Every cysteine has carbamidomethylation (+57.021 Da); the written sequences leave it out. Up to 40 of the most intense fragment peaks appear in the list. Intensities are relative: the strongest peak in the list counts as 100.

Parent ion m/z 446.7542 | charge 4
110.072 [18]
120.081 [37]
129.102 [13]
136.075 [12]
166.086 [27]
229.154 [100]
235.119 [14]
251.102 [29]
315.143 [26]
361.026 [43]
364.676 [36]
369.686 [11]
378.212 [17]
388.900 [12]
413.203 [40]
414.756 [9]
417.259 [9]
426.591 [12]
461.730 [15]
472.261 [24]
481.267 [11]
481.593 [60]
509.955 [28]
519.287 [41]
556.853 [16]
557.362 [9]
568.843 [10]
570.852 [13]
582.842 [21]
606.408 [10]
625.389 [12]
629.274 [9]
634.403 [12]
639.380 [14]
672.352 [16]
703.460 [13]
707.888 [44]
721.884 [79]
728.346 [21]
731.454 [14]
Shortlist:
1) DYHGRVPPPPRAVIPL (90%)
PTMs: none
Formula: C83H130N24O20
Calculated mass: 1782.9893 Da
Mass error: -0.9 ppm
Bond coverage: 7 of 15
Order taken from the database: D1-R5, P9-A12, P15-L16
Peak annotations:
229.15 → y(2)
629.27 → b(5)
315.14 → b(5)++
728.35 → b(6)
364.68 → b(6)++
413.20 → b(7)++
461.73 → b(8)++
672.35 → b(12)++
721.88 → b(13)++
481.59 → b(13)+++
519.29 → b(14)+++
251.10 → a(2)
634.40 → int. PPRAVI
110.07 → H immonium
136.08 → Y immonium

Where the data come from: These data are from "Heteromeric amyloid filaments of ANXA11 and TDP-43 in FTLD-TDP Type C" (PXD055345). Sample from Homo sapiens. Recorded for this sample: material: prefrontal cortex, sarkosyl-insoluble filament extract; clinical group: FTLD-TDP type C; extract: sarkosyl-insoluble, chymotrypsin digest; fraction: 2. Cleaved with chymotrypsin. Which instrument and fragmentation? Q Exactive Plus and HCD.